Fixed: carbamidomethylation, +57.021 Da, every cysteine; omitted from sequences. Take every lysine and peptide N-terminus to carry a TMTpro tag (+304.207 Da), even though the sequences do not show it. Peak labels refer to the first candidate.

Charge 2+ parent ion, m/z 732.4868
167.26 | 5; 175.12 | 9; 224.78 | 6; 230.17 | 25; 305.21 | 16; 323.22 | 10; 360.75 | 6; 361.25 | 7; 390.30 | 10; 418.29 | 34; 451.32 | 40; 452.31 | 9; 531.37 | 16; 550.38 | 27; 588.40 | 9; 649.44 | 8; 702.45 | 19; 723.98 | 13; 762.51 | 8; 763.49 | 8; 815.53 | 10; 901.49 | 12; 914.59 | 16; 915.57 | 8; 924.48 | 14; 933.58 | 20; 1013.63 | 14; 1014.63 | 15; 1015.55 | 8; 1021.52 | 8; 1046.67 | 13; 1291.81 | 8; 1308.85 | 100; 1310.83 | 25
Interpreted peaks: y1+ (451.32) | b1+ (418.29) | y2+ (550.38) | b4+ (702.45) | b6+ (914.59) | whole tag (305.21) | parent-NH3++ (723.98) | b5+ (815.53) | a1+ (390.30) | b3+ (588.40)
Putative IDs: {"LLGNLVVK": 0.99}
Modifications: only the fixed ones; Theoretical neutral mass: 1462.9732 Da; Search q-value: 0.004; Observed mass: 1462.959 Da; Order not fixed by the main ion series: L2-G3

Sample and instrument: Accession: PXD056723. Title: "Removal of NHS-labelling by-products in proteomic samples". Species listed for the study: Homo sapiens and Bos taurus. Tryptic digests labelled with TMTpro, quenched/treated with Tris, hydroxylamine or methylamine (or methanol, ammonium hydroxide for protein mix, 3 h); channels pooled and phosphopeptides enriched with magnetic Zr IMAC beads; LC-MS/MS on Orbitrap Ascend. Proteins were digested with trypsin. Note that the data were acquired on Orbitrap Ascend with HCD fragmentation.